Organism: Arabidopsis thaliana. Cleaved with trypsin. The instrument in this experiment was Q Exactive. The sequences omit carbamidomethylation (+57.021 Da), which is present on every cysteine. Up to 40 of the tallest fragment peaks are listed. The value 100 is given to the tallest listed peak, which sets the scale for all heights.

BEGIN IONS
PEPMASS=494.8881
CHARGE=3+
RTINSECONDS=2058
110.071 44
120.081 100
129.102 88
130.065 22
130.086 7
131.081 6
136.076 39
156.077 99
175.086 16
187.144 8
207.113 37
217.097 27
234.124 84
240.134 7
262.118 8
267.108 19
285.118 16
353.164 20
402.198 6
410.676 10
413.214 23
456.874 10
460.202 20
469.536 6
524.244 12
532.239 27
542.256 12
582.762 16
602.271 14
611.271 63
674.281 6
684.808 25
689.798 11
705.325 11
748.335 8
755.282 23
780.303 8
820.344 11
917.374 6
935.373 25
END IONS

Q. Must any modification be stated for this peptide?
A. Nope.

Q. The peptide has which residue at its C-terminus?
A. H (histidine).

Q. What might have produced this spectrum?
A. NFGTKDDYEKEH (confidence 99%)

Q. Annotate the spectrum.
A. 156.077 = y1 | 285.118 = y2 | 413.214 = y3 | 207.113 = y3++ | 542.256 = y4 | 705.325 = y5 | 353.164 = y5++ | 820.344 = y6 | 410.676 = y6++ | 935.373 = y7 | 532.239 = y8++ | 582.762 = y9++ | 611.271 = y10++ | 684.808 = y11++ | 456.874 = y11+++ | 262.118 = b2 | 267.108 = y2-H2O | 524.244 = y4-H2O | 917.374 = y7-H2O | 602.271 = y10-H2O++ | 234.124 = a2 | 402.198 = int GTKD | 460.202 = int TKDD | 110.071 = Imm-H | 120.081 = Imm-F | 136.076 = Imm-Y